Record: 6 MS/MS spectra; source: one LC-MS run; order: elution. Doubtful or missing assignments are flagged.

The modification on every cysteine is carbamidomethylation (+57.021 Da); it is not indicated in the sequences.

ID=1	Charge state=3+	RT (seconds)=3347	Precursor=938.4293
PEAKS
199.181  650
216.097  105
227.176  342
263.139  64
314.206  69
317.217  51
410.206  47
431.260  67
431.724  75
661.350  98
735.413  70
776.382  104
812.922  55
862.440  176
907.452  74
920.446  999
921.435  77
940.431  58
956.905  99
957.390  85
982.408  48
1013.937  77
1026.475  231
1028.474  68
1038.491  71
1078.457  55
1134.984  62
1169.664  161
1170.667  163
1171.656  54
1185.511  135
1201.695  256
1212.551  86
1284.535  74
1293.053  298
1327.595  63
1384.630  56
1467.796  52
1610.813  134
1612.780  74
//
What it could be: unidentified

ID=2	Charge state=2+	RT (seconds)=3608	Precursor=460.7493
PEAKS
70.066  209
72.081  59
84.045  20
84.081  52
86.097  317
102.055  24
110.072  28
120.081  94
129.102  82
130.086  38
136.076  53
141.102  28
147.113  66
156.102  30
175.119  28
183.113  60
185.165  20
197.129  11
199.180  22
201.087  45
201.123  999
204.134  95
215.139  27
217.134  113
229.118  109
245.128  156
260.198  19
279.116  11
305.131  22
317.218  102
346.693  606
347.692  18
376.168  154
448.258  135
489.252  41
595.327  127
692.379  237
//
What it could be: {"DLPFMIGK": "85%", "DLPFMLGK": "10%"}
Modifications: none
Backbone bonds with an ion: 6 of 7
Ion assignments (best match): {"70.066": "imm(P)", "84.081": "imm(K-17)", "86.097": "imm(L/I)", "120.081": "imm(F)", "129.102": "y1-18", "130.086": "y1-17", "147.113": "y1", "201.123": "a2", "204.134": "y2", "217.134": "internal PF-28", "229.118": "b2", "245.128": "internal PF", "279.116": "internal FM", "317.218": "y3", "346.693": "y6(2+)", "376.168": "internal PFM", "448.258": "y4", "489.252": "internal LPFM", "595.327": "y5", "692.379": "y6"}

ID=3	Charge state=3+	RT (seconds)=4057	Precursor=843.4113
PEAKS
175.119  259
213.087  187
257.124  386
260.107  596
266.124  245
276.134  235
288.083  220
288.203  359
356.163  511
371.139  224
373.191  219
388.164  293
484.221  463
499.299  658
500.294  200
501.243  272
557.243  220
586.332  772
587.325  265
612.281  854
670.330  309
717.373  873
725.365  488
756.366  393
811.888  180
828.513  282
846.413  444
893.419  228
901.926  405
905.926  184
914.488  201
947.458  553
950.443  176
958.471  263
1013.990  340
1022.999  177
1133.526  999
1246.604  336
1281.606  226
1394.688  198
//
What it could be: unknown

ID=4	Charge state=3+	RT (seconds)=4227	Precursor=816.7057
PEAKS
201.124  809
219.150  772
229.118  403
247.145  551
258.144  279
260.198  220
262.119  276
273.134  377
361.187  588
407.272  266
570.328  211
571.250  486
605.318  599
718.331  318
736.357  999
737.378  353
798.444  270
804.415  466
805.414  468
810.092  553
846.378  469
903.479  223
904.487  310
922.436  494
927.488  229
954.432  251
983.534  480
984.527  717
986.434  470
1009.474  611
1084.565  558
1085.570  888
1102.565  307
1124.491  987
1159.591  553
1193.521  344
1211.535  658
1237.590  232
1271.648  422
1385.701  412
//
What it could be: {"EVLIHQTCDDIDSWMSELEK": "90%"}
Modifications: only the fixed ones
Backbone bonds with an ion: 7 of 19
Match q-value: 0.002
Protein match: Spectrin beta chain (PSYICH_LOCUS1264, A0A9P0CIG6)
Protein positions: 1381-1400
Ion assignments: {"201.124": "a2", "229.118": "b2", "258.144": "y2-18", "605.318": "y5", "718.331": "y6-18", "736.357": "y6", "804.415": "b7-17", "805.414": "b7-17 M+1", "922.436": "y7", "1009.474": "y8", "1124.491": "y9", "1193.521": "b10-18", "1211.535": "b10", "1237.590": "y10"}

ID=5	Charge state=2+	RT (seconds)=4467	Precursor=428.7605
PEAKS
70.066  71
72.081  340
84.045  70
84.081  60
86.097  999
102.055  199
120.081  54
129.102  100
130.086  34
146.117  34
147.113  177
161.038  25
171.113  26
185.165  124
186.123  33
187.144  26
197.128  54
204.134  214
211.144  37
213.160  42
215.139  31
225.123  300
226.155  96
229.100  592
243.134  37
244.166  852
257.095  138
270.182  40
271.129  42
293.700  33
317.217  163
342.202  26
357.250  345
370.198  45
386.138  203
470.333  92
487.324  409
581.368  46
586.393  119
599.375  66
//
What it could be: {"EVISALPK": "30%", "LGESLIPK": "25%", "other": "45%"}
Ion assignments (best match): {"70.066": "imm(P)", "72.081": "imm(V)", "84.045": "imm(E-18)", "84.081": "imm(K-17)", "86.097": "imm(L/I)", "102.055": "a1", "129.102": "y1-18", "130.086": "y1-17", "147.113": "y1", "185.165": "internal VI-28", "211.144": "internal LP", "213.160": "internal VI", "226.155": "y2-18", "244.166": "y2", "342.202": "b3", "357.250": "y3"}

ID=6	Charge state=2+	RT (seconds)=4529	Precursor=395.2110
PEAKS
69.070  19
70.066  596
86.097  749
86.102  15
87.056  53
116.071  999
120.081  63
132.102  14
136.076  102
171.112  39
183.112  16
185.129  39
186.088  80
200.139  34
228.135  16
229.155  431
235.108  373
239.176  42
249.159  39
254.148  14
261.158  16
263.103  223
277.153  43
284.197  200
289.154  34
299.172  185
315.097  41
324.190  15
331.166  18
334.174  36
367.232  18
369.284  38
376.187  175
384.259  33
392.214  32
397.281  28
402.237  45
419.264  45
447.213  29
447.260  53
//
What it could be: no confident match

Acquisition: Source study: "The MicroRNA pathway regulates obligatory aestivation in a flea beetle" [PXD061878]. Organism of origin: Psylliodes chrysocephalus. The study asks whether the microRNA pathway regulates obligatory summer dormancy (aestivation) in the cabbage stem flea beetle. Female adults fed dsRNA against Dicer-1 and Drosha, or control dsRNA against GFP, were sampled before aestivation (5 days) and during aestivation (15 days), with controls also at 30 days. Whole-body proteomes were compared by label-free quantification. Conditions of this sample: material: whole body, adult females (pool of 4). Digestion: trypsin. Fragmentation was carried out by HCD, with Q Exactive as the instrument.